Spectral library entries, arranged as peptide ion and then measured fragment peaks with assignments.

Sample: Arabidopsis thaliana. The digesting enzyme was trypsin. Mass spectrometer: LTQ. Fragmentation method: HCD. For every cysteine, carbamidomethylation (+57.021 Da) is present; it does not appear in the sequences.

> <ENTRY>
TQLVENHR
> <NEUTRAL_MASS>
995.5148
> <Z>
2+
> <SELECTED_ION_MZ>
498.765
230.113; 999 [b2]
767.415; 889 [y6]
129.102; 813
175.119; 615 [y1]
119.082; 607
654.331; 549 [y5]
147.113; 528
120.081; 447
110.071; 395 [Imm-H]
136.076; 388
555.263; 370 [y4]
749.366; 281
130.086; 270
219.149; 257
390.190; 238
195.074; 231
101.071; 210 [Imm-Q]
343.198; 172 [b3]
481.276; 171
426.220; 162 [y3]
244.165; 159
247.107; 159
171.149; 152
212.103; 152 [b2-H2O]
129.066; 150
439.730; 149 [y7-NH3++]
240.134; 147
779.374; 146
236.069; 139
197.128; 136
235.143; 132
459.222; 132
400.216; 127
453.218; 125
468.228; 121
439.233; 120 [y7-H2O++]
258.144; 112
351.167; 112
140.071; 109
173.092; 106
449.205; 99
216.098; 99
312.178; 97 [y2]
157.097; 97
213.086; 97 [b2-NH3]
156.077; 97
896.444; 90
112.087; 90 [Imm-R-NH3]
171.076; 90
102.055; 88 [Imm-E]
440.224; 82
260.196; 82
217.080; 81
202.118; 77 [a2]
283.657; 75
185.164; 75
797.391; 75
158.092; 73 [y1-NH3]
367.159; 72
115.087; 71
682.324; 70
489.231; 70
179.048; 69
284.124; 69
425.200; 68
281.123; 68
133.043; 67
721.346; 65
305.181; 65
185.091; 65
282.122; 64
472.239; 63
444.706; 63
489.754; 63 [prec-H2O++]
362.203; 63
145.097; 63
325.188; 63 [b3-H2O]
389.686; 62
467.723; 61
186.087; 61
290.147; 61
223.108; 60
712.415; 60
727.373; 59
452.719; 59
251.150; 58
458.720; 56
878.438; 54
483.231; 54
434.211; 54
778.373; 53
358.674; 53
340.159; 52
448.721; 52
275.207; 51
397.207; 51
247.143; 51
189.087; 50
257.161; 49
586.320; 48
Estimated confidence: very strong, 99%

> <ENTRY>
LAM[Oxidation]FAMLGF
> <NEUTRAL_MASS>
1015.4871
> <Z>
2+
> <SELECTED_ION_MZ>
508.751
133.086; 999
120.081; 513 [Imm-F]
166.086; 509 [y1]
223.107; 320 [y2]
111.044; 175
177.112; 169
155.070; 138
113.060; 103
131.070; 92
137.059; 88
195.123; 79
136.076; 70
550.270; 69 [b5]
177.100; 67
239.149; 60
249.159; 57
151.096; 55
366.148; 53 [int. AM[Oxidation]F]
283.173; 53
159.091; 52
282.181; 50
617.304; 49
183.149; 48
169.097; 47
171.113; 44
199.093; 42
681.308; 41 [b6]
243.121; 40
437.187; 39 [int. AM[Oxidation]FA]
129.102; 38
175.097; 37
132.102; 36
217.136; 36
211.144; 34
287.149; 34
147.113; 33
331.175; 33
286.117; 33
129.055; 32
466.288; 32
295.110; 32
102.068; 32
104.053; 31 [Imm-M]
197.128; 30
332.160; 29 [b3]
261.157; 28
109.065; 28
336.192; 28 [y3]
125.060; 28
618.322; 27
245.131; 25
121.065; 24
110.071; 24
157.086; 23
117.091; 22
395.265; 22
616.363; 22
568.227; 22
503.279; 22
653.316; 22 [a6]
139.075; 22
153.054; 22
143.118; 22
349.713; 22
221.138; 21
327.202; 21
522.275; 21 [a5]
505.249; 21
296.182; 21
233.165; 20
130.086; 20
244.128; 20
479.234; 19 [b4]
226.119; 19
141.102; 18
127.075; 18
499.294; 18
217.081; 18
486.269; 18 [b5-CH4SO]
698.422; 18
165.091; 18
338.710; 18
371.227; 18
169.133; 18
102.055; 17
181.085; 17
636.283; 17
333.177; 17
219.079; 17
375.202; 17
217.106; 17
189.087; 17
921.509; 17
173.128; 16
537.271; 16
135.072; 16
610.278; 16
119.049; 15
492.321; 15
185.165; 15
Estimated confidence: very strong, 99%

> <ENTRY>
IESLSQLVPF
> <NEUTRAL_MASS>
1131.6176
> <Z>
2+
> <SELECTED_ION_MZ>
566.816
263.138; 999 [y2]
133.086; 963
177.112; 249
120.081; 176 [Imm-F]
111.044; 100
155.070; 99
131.070; 87
163.071; 81
316.114; 64
113.060; 64
329.181; 63 [int. LSQ]
561.020; 54
283.173; 52
102.055; 52 [Imm-E]
137.060; 51
216.097; 49
175.096; 49
195.122; 49
239.148; 48
229.155; 42
561.354; 42
221.138; 42
511.287; 41
201.087; 40
136.075; 39
327.201; 38
312.154; 37 [b3-H2O]
173.094; 35
658.342; 34 [b6]
595.282; 34
243.134; 33 [b2]
640.329; 33 [b6-H2O]
215.138; 32 [a2]
398.201; 31
199.096; 31
187.108; 30
159.076; 30
371.228; 28
242.148; 28
287.145; 27
330.162; 27 [b3]
129.055; 27
166.086; 27 [y1]
561.686; 26
331.173; 26
101.071; 26 [Imm-Q]
311.170; 26 [int. LSQ-H2O]
151.096; 26
110.071; 25
117.091; 24
375.202; 24
428.250; 24 [int. SQLV]
201.124; 24
466.240; 24
771.420; 23 [b7]
415.254; 23
277.117; 23
261.127; 23
213.160; 23
129.101; 23
425.237; 22 [b4-H2O]
529.298; 22
512.280; 22 [b5-H2O]
125.060; 21
341.216; 21 [int. QLV]
233.128; 21
239.113; 21
153.054; 21
157.086; 20
217.133; 19
419.227; 19
320.668; 18
623.308; 18
217.105; 18
145.060; 18
753.412; 17 [b7-H2O]
527.245; 17
173.079; 17
197.128; 17
147.112; 16
189.122; 16
525.291; 16
171.112; 16
410.239; 16
533.003; 16
185.164; 16
353.157; 16
380.194; 15
159.091; 15
102.068; 15
381.178; 15
610.352; 15
173.128; 14
411.223; 14
651.308; 14
545.263; 14
131.081; 14
622.322; 14
442.265; 14 [int. LSQL]
509.234; 14
Estimated confidence: very strong, 99%

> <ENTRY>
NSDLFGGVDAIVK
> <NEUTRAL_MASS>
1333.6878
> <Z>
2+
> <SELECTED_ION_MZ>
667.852
202.082; 999 [b2]
317.108; 663 [b3]
758.439; 657 [y8]
215.138; 645
855.425; 514
905.506; 499 [y9]
484.239; 477
854.423; 413
147.112; 313 [y1]
197.128; 286
120.081; 259 [Imm-F]
174.087; 258 [a2]
129.102; 242 [y1-H2O]
597.325; 229
243.132; 218
130.086; 204 [y1-NH3]
136.075; 202
397.207; 201
185.164; 199
327.204; 199
310.176; 196
185.092; 186
326.170; 182
184.071; 177 [b2-H2O]
409.208; 170
726.383; 170
102.055; 163
159.091; 163
246.181; 161 [y2]
231.097; 157
263.139; 156
185.055; 154 [b2-NH3]
837.419; 153
430.193; 153 [b4]
299.097; 150 [b3-H2O]
391.197; 143
556.261; 136
201.123; 135
725.384; 133
538.248; 128
430.299; 124 [y4]
203.102; 124
574.267; 122
314.134; 121
213.159; 116
513.267; 116
157.060; 114
129.066; 114
225.122; 110
1133.609; 110 [y11]
229.117; 108
968.509; 108
258.107; 104
427.215; 102
400.181; 98
230.076; 95
709.360; 95
1018.590; 94 [y10]
660.335; 91
701.415; 90 [y7]
362.170; 86
545.328; 86 [y5]
300.082; 84 [b3-NH3]
836.410; 84
228.133; 83
353.182; 82
359.265; 82 [y3]
708.359; 80
173.128; 80
110.071; 79
359.027; 78
402.195; 78 [a4]
212.065; 77
240.096; 77
311.175; 75
229.092; 75
308.159; 73
327.093; 71
200.139; 71
344.180; 70
457.200; 70
229.154; 70 [y2-NH3]
1124.546; 69
316.149; 68 [int. SDL]
183.112; 68
332.145; 67
303.696; 65
213.086; 64
157.097; 63
219.148; 62
101.071; 62
242.149; 61
300.155; 61 [int. DAI]
1120.573; 60
419.153; 58
167.081; 58
761.396; 58
372.185; 57
412.182; 56 [b4-H2O]
413.165; 55 [b4-NH3]
Estimated confidence: very strong, 99%

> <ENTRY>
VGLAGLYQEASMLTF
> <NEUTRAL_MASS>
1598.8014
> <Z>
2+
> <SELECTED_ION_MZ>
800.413
133.086; 999
177.112; 260
267.133; 180 [y2]
131.070; 134
120.081; 99 [Imm-F]
147.101; 98
166.086; 96 [y1]
111.044; 90
113.060; 81
155.070; 79
104.053; 70 [Imm-M]
137.059; 68
239.148; 66
283.174; 57
175.096; 54
757.972; 52
195.122; 49
221.139; 43
327.201; 42
215.139; 41
199.096; 40
1071.548; 37 [b11-H2O]
243.122; 35
149.080; 33
270.180; 33 [b3]
287.148; 32
715.446; 31
375.201; 30
331.175; 29
411.187; 28
249.123; 27 [y2-H2O]
117.091; 25
434.769; 25
371.229; 25
511.326; 25 [b6]
341.217; 25 [b4]
419.225; 24
125.060; 24
353.220; 24
153.054; 23
136.075; 22 [Imm-Y]
503.310; 21
421.762; 20
187.144; 20
415.251; 20
197.128; 19
1089.545; 19 [b11]
151.096; 19
203.128; 19
129.054; 18
245.094; 17
523.260; 17
463.255; 16
109.065; 16
157.085; 16
242.149; 16
412.255; 16
201.086; 16
447.777; 16
931.482; 16 [b9]
558.845; 15
929.445; 15
119.049; 15
398.239; 15 [b5]
490.302; 15
265.164; 15
459.277; 14
1202.585; 14 [y10]
460.286; 14
516.319; 14
181.085; 14
366.227; 14
483.328; 14 [a6]
303.694; 14
329.144; 14
169.133; 13
370.245; 13 [a5]
379.236; 13
109.028; 13
292.127; 13
139.076; 13
672.919; 13
507.281; 12
630.390; 12
205.105; 12
171.112; 12
261.130; 12
219.122; 12
225.159; 11
129.102; 11 [a2]
802.439; 11 [b8]
362.206; 11 [y3-H2O]
143.118; 11
466.303; 11
228.132; 11
346.178; 11
310.692; 11
481.265; 11
408.753; 11
421.172; 11
Estimated confidence: very strong, 99%